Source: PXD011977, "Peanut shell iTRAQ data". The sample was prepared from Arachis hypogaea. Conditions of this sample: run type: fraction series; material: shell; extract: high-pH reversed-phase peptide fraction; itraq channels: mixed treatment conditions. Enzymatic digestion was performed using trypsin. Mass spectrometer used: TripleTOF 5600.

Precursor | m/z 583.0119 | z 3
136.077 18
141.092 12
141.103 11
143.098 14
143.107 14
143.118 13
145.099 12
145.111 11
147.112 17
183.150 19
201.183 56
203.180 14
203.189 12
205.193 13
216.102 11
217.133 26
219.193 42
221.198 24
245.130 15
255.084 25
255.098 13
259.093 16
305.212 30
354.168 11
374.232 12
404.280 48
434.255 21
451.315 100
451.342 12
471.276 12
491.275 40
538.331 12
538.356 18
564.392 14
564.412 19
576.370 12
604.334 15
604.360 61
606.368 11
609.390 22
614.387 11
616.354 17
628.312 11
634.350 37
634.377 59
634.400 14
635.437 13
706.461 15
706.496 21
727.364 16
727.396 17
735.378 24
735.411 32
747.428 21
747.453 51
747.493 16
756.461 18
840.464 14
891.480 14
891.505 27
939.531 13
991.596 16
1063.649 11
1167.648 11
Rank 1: (itraq8)-VTELPFFASK(itraq8)
Confidence in the match: almost certain
Calculated monoisotopic mass: 1746.0177 Da
Intensity explained: 28%
Observed mass: 1746.014 Da
Termini: one end was not made by the enzyme
Explained peaks: 305.212: tag ion; 404.280: b1; 451.315: y1; 538.356: y2; 606.368: a3; 609.390: y3; 616.354: b3-H2O; 634.377: b3; 747.453: b4; 756.461: y4; 991.596: b6